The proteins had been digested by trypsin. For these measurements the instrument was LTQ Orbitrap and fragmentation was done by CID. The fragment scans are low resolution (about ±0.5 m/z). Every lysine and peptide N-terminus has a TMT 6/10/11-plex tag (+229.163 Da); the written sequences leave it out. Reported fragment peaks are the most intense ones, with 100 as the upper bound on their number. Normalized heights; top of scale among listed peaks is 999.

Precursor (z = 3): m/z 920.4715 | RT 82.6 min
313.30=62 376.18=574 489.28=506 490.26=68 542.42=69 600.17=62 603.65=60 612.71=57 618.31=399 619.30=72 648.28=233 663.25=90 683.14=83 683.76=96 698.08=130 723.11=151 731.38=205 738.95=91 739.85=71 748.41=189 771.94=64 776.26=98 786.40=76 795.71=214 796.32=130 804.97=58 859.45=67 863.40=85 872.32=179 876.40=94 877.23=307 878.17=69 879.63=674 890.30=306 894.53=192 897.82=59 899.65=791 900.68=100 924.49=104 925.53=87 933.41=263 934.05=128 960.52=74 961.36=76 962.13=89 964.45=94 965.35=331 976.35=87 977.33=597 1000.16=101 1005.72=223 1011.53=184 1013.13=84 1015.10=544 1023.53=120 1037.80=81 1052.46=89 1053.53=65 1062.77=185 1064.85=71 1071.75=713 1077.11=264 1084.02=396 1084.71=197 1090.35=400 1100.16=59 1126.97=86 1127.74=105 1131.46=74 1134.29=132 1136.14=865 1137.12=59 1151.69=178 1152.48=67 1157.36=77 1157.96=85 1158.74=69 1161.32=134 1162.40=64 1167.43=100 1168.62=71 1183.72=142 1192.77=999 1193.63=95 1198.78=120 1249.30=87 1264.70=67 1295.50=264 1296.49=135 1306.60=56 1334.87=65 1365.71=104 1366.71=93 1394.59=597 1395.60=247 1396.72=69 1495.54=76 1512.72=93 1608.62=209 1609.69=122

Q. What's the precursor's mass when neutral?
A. (m/z − 1.00728) × 3 = 2758.393 Da.

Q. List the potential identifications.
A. SMDSSDLSDGAVTLQEYLELK
How sure: confident

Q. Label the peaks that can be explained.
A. 376.18: y1, 489.28: y2, 618.31: y3, 731.38: y4, 894.53: y5, 1023.53: y6, 1151.69: y7, 1264.70: y8, 1365.71: y9, 897.82: y14^2+, 965.35: b7, 1052.46: b8, 1167.43: b9, 612.71: b10^2+, 1295.50: b11, 648.28: b11^2+, 1394.59: b12, 698.08: b12^2+, 1495.54: b13, 748.41: b13^2+, 1608.62: b14, 804.97: b14^2+, 933.41: b16^2+, 1015.10: b17^2+, 1071.75: b18^2+, 1136.14: b19^2+, 1192.77: b20^2+, 603.65: b10-18^2+, 924.49: b16-18^2+, 1126.97: b19-18^2+, 1183.72: b20-18^2+, 490.26: y2 M+1, 619.30: y3 M+1, 1053.53: b8 M+1, 1168.62: b9 M+1, 1296.49: b11 M+1, 1366.71: y9 M+1, 1395.60: b12 M+1, 1609.69: b14 M+1

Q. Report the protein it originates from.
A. ARF GTPase-activating protein GIT1 (GIT1, Q9Y2X7), residues 410 to 430.

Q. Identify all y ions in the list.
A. y1, y2, y3, y4, y5, y6, y7, y8, y9 and y14.